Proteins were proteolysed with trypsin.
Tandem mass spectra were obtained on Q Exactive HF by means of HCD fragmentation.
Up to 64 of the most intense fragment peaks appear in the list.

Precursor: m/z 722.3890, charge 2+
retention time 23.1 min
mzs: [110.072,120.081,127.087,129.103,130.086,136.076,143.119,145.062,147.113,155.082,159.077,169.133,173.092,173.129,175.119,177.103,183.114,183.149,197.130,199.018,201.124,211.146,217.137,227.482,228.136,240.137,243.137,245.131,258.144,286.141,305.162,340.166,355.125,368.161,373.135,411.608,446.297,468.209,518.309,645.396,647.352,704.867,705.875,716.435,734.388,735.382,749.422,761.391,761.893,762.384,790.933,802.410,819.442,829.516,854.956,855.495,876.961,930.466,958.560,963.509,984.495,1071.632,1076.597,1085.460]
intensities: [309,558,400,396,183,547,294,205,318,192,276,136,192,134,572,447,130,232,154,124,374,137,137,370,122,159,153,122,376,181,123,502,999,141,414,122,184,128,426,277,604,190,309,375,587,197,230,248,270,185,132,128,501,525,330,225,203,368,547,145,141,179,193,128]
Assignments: {"129.10": "y1-H2O+", "130.09": "y1-NH3+", "147.11": "y1+", "173.09": "a2+", "355.13": "b3-H2O+", "373.14": "b3+", "446.30": "y4+", "468.21": "b4-H2O+", "645.40": "y6+", "716.44": "y7+", "829.52": "y8+", "958.56": "y9+", "1071.63": "y10+"}
Call: EAD(cam)LELAAQSIVK
Assignment confidence: 50%
Alternative assignments: E(cam)ADLELAAQSIVK [15%]; (cam)-EADLELAAQSIVK [10%]
Precursor neutral mass: 1442.763 Da